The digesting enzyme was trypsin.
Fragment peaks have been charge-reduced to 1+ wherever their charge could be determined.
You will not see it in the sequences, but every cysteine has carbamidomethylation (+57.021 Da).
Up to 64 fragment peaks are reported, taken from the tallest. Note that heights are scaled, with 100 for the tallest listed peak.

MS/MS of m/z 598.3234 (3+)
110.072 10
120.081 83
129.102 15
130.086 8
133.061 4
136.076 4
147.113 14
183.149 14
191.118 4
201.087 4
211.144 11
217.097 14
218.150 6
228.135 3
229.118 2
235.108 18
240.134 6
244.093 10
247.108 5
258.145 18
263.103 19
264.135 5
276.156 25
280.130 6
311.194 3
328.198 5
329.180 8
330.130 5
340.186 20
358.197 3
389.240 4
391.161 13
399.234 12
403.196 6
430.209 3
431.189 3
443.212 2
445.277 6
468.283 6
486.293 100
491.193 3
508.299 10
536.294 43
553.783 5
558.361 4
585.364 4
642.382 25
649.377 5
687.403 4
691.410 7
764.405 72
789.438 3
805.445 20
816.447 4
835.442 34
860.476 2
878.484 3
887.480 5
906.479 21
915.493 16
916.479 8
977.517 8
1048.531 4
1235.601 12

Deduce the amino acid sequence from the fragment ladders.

The neutral mass of the precursor (m/z 598.3234, 3+) is 1791.948 Da.

y ions in order from the C-terminus, measured from water plus a proton (19.018):
y1 147.113: +128.095 = K
y2 218.150: +71.037 = A
y4 445.277: +227.127 = perhaps A + R, or L/I + N, or Q + V (order unknown)
y5 558.361: +113.084 = L/I
y6 687.403: +129.042 = E
y7 816.447: +129.044 = E
y8 887.480: +71.033 = A
Whole peptide (MH+) minus the last y ion: 905.48 = a gap of unknown composition

b fragments, read from the N-terminus, starting with one proton (1.007):
b? 399.234: +398.227 = a gap of unknown composition
b? 536.294: +137.060 = H
b? 649.377: +113.083 = L/I
b? 764.405: +115.028 = D
b? 835.442: +71.037 = A
b? 906.479: +71.037 = A
b? 977.517: +71.038 = A
b? 1235.601: +258.084 = maybe E + E

Putting the steps together: <gap 398.227>HLDAAAEEL<gap 227.127>AK. This is not a full sequence. Read L as L or I.

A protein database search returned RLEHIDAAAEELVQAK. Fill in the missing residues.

398.227 = RLE (calculated 398.228)
227.127 = VQ (calculated 227.127)
Calculated mass 1791.948 Da; observed 1791.948 Da.

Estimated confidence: very strong, 99%
Annotation: 110.072: H immonium, 129.102: y1-H2O, 130.086: y1-NH3, 147.113: y1, 191.118: b3-H2O²⁺, 218.150: y2, 328.198: y3-H2O, 329.180: y3-NH3, 330.130: int(AEE), 399.234: b3, 443.212: int(AEEL), 445.277: y4, 508.299: a4, 536.294: b4, 553.783: b10²⁺, 558.361: y5, 649.377: b5, 687.403: y6, 764.405: b6, 816.447: y7, 835.442: b7, 878.484: a8, 887.480: y8, 906.479: b8, 977.517: b9, 1235.601: b11